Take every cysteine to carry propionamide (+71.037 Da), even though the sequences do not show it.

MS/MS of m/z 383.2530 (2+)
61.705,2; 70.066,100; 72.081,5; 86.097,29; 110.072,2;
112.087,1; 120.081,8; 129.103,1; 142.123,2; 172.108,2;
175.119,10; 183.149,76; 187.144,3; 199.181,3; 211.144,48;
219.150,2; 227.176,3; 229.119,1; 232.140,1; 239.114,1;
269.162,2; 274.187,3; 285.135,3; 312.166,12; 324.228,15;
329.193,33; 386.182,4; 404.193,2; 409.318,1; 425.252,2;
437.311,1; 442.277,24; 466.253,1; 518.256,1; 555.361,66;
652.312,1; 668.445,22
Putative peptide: PLLLPGR 70%; PILLPGR 25%
Mass alone cannot separate the I and L versions.
Precursor neutral mass: 764.491 Da
Peak labels (first sequence): Imm-P = 70.066, Imm-L/I = 86.097, Imm-R-NH3 = 112.087, y1 = 175.119, a2 = 183.149, internal LL-CO = 199.181, b2 = 211.144, internal LL = 227.176, y2 = 232.140, y3-NH3 = 312.166, b3 = 324.228, y3 = 329.193, a4 = 409.318, y4-NH3 = 425.252, b4 = 437.311, y4 = 442.277, y5 = 555.361, y6 = 668.445

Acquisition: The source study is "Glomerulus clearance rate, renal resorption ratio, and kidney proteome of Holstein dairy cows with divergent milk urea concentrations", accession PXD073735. Taxon: Bos taurus. Conditions of this sample: strain: German Holstein; material: kidney cortex and medulla; medium: total mixed ration, 15% crude protein. Protease used: trypsin. The experiment used Q Exactive HF as its mass spectrometer.